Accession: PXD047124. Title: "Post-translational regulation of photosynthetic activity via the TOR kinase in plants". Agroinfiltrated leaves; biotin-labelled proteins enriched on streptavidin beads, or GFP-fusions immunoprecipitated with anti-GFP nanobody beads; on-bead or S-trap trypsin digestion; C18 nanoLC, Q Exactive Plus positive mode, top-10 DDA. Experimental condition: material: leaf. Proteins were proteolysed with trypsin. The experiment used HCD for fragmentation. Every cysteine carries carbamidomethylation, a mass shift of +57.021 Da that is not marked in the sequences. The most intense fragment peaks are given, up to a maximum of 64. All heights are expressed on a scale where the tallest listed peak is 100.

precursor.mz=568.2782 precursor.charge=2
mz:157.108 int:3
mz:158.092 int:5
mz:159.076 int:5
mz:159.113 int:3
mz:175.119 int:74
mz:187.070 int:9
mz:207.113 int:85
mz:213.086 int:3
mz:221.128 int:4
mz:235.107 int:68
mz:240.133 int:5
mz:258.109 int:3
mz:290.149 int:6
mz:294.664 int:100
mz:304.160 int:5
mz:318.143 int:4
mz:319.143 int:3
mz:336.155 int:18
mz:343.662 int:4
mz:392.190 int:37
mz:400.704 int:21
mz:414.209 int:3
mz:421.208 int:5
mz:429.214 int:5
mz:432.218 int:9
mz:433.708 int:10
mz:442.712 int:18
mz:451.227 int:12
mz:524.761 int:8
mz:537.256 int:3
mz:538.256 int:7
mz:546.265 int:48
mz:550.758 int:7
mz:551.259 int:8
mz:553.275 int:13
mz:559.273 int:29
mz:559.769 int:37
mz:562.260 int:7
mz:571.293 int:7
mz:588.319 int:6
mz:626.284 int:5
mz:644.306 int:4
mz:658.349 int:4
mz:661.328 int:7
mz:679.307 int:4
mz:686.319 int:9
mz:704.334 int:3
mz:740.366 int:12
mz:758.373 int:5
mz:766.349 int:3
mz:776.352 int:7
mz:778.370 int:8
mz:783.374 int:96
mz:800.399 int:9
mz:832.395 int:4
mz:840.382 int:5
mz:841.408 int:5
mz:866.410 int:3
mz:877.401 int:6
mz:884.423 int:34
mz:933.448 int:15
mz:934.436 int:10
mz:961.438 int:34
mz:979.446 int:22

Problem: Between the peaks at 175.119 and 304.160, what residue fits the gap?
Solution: For a gap of 129.041, the match is glutamate (E), with residue mass 129.043.

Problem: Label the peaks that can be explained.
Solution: 157.108 (y1-H2O), 158.092 (y1-NH3), 175.119 (y1), 207.113 (a2), 213.086 (internal-PD), 235.107 (b2), 258.109 (internal-QE), 294.664 (y4++), 304.160 (y2), 318.143 (b3-H2O), 336.155 (b3), 343.662 (b6-H2O++), 392.190 (y6-NH3++), 400.704 (y6++), 414.209 (y3-H2O), 432.218 (y3), 442.712 (y7-NH3++), 451.227 (y7++), 524.761 (y8++), 559.273 (prec-H2O++), 559.769 (prec-NH3++), 571.293 (y4-NH3), 588.319 (y4), 626.284 (internal-PDRQE), 686.319 (b6-H2O), 704.334 (b6), 783.374 (y6-NH3), 800.399 (y6), 832.395 (b7), 884.423 (y7-NH3), 961.438 (b8)

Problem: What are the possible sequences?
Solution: SFTPDRQER
Match confidence: confident, 99%